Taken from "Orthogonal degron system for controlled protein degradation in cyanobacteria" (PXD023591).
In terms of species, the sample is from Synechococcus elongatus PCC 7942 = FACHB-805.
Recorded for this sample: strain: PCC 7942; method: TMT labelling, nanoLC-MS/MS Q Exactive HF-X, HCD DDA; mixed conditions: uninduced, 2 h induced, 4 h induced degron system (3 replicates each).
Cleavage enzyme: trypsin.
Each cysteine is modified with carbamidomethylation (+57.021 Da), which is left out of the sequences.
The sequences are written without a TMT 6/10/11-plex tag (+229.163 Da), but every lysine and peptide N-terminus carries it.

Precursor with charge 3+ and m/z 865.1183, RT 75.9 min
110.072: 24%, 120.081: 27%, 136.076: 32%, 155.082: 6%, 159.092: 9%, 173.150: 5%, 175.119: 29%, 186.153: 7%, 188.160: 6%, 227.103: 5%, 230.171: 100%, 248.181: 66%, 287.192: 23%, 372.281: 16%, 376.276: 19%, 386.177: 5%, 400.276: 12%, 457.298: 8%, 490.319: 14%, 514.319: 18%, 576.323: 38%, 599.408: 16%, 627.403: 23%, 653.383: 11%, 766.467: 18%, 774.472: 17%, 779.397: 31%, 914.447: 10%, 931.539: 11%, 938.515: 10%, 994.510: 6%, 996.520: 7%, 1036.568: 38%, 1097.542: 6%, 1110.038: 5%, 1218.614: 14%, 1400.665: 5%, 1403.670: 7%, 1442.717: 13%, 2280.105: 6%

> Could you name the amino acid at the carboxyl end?
That is lysine (K).

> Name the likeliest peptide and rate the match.
GIGGIFFDYQDGRGDLYNK (prob. 99%)

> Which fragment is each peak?
120.081 -> imm. F, 136.076 -> imm. Y, 230.171 -> cleaved tag, 287.192 -> b1, 372.281 -> a2, 376.276 -> y1, 386.177 -> internal-DGRG, 400.276 -> b2, 457.298 -> b3, 490.319 -> y2, 514.319 -> b4, 576.323 -> y8++, 599.408 -> a5, 627.403 -> b5, 653.383 -> y3, 766.467 -> y4, 774.472 -> b6, 779.397 -> y11++, 914.447 -> b15++, 938.515 -> y6, 1036.568 -> b8, 1097.542 -> y17++, 1442.717 -> b11

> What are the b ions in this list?
b1, b2, b3, b4, b5, b6, b8, b11 and b15.

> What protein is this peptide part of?
Oxygen-dependent coproporphyrinogen-III oxidase (hemF, Q5N3S5, Synechococcus sp.), residues 191 to 209 (other genes whose proteins hold it: 1).